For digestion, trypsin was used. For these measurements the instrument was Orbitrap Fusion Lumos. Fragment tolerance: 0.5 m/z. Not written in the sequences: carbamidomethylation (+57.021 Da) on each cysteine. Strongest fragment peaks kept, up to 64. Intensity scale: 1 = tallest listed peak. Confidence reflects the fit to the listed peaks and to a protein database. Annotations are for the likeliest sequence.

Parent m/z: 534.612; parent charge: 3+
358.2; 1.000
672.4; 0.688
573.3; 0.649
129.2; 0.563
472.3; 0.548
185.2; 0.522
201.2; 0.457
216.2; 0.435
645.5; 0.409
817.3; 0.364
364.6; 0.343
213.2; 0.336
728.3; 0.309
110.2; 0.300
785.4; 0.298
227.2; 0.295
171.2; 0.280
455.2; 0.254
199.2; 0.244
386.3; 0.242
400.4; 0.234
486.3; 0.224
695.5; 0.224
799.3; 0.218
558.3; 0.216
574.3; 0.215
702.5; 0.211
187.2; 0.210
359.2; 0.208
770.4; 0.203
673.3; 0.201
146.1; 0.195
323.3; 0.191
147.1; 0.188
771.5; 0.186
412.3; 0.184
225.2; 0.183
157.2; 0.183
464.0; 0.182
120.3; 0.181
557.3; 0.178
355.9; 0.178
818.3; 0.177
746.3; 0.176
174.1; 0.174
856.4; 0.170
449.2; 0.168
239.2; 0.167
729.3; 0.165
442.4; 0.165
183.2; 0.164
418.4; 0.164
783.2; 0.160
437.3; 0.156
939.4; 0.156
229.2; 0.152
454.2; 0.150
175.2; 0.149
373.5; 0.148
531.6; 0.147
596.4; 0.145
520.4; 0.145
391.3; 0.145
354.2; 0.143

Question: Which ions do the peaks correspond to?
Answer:
| m/z | ion |
|---|---|
| 225.2 | b2 |
| 323.3 | b5^2 |
| 354.2 | b3 |
| 358.2 | y3 |
| 359.2 | y3+i |
| 455.2 | b4 |
| 486.3 | y4 |
| 573.3 | y5 |
| 672.4 | y6 |
| 673.3 | y6+i |
| 728.3 | b6-H2O |
| 729.3 | b6-H2O+i |
| 746.3 | b6 |
| 785.4 | y7 |
| 799.3 | b7-H2O |
| 817.3 | b7 |
| 818.3 | b7+i |
| 856.4 | y8 |

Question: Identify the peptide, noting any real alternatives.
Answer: HSETW(kyn)TALVSKPEL
Confidence: 0.90

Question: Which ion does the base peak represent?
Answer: m/z 358.2 is due to y3, that is, the last 3 residues (PEL), charge 1+.